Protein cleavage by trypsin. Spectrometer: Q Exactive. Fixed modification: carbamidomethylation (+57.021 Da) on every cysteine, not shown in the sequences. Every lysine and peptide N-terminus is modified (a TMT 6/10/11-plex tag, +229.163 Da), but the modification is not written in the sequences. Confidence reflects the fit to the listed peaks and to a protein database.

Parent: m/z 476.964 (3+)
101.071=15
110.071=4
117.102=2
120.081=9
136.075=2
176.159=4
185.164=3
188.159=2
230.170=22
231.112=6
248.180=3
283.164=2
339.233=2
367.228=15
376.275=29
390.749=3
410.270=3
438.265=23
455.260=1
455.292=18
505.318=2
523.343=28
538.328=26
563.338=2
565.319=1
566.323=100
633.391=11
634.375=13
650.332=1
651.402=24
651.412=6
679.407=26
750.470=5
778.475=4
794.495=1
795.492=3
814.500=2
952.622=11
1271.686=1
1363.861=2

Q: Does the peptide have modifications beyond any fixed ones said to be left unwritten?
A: Modifications to report: none.

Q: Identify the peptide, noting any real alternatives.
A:
#1 HAQLVQFK	99%

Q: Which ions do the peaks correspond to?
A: 101.071 (imm(Q)), 110.071 (imm(H)), 120.081 (imm(F)), 230.170 (whole tag), 339.233 (a1), 367.228 (b1), 376.275 (y1), 410.270 (a2), 438.265 (b2), 523.343 (y2), 538.328 (a3), 566.323 (b3), 633.391 (y3-H2O), 634.375 (y3-NH3), 651.402 (y3), 651.412 (a4), 679.407 (b4), 750.470 (y4), 778.475 (b5)

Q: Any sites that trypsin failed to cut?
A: None were missed.